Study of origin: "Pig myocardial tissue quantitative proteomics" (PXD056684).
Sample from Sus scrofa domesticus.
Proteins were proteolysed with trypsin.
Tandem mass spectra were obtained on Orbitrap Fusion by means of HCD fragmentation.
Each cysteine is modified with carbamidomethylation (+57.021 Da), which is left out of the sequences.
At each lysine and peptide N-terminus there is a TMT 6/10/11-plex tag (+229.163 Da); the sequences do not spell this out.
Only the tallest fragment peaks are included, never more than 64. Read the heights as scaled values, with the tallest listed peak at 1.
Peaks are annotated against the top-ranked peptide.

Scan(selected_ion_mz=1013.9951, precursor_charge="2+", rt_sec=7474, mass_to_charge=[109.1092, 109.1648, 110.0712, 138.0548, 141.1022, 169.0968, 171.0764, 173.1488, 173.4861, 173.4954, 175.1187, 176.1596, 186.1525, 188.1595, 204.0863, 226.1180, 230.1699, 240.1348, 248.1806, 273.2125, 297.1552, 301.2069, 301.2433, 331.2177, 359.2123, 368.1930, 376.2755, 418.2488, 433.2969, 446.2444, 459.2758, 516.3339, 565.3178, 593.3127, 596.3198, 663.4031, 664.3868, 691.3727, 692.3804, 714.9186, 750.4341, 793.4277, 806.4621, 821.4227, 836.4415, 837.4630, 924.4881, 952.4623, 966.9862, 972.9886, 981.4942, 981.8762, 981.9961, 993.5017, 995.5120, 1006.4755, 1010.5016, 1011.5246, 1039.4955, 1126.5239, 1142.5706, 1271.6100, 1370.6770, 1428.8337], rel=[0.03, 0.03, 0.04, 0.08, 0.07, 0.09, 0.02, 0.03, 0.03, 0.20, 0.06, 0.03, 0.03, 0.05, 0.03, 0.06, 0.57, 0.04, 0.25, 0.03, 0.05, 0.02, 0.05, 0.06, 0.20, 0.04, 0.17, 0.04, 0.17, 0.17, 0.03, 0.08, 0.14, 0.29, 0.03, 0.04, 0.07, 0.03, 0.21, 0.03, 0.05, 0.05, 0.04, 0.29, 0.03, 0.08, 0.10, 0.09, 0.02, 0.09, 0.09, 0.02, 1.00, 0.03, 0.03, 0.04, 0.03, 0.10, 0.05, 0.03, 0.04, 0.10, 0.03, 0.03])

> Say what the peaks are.
ion	m/z
y1+	376.2755
y2+	433.2969
b1+	359.2123
b2+	446.2444
b3+	593.3127
b4+	692.3804
b5+	821.4227
b6+	952.4623
b7+	1039.4955
b8+	1126.5239
y3-CH4SO+	516.3339
y4-CH4SO+	663.4031
y5-CH4SO+	750.4341
y6-CH4SO+	837.4630
y8-CH4SO+	1011.5246
y9-CH4SO+	1142.5706
y10-CH4SO+	1271.6100
y11-CH4SO+	1370.6770
a1+	331.2177
a2+	418.2488
a3+	565.3178
a4+	664.3868
a5+	793.4277
precursor-CH4SO++	981.9961
whole tag	230.1699

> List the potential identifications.
ESFVEMSSSSFM[Oxidation]GK
ID confidence: very high, 99%

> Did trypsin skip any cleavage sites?
There are none.

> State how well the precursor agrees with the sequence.
Calculation gives m/z 1013.9969, hence an error of -1.8 ppm.

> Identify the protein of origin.
Titin (A0A8D0P1X1), residues 26903 to 26916; the same sequence is also encoded elsewhere (other genes: 19).